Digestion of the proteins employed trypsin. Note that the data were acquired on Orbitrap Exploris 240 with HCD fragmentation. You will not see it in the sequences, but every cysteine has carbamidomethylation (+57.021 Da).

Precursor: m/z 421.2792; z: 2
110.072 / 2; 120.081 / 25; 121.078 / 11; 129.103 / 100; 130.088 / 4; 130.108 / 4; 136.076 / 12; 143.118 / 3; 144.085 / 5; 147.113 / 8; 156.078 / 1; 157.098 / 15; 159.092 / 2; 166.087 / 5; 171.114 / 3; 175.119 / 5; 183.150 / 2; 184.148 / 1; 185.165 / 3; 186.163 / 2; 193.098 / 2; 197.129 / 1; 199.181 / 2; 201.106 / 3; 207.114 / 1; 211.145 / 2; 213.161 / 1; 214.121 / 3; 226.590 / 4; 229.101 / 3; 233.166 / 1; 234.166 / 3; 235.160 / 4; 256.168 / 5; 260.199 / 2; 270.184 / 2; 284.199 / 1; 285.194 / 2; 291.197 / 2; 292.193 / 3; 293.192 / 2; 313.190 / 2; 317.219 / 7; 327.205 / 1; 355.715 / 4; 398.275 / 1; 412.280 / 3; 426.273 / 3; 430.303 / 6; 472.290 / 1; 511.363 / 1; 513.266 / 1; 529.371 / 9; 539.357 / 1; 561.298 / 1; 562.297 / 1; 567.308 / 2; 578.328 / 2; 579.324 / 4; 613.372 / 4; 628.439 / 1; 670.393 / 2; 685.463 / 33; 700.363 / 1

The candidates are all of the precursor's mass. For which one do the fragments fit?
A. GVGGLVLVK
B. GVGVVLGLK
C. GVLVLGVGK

Answer: B, GVGVVLGLK. Matched fragment ions of the b and y series: 5 for A, 10 for B and 5 for C.

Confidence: 0.99
Peak assignments: y1 (147.113), y2 (260.199), y3 (317.219), y4 (430.303), y5 (529.371), y6 (628.439), y7 (685.463), b2 (157.098), b3 (214.121), b4 (313.190), y1-NH3 (130.088), a2 (129.103), a4 (285.194), precursor-H2O++ (412.280), int(LG-CO) (143.118), int(LG) (171.114), int(VL-CO) (185.165), int(VL) (213.161), int(VGV) (256.168), int(VLG) (270.184), int(LGL) (284.199), a2 M+1 (130.108)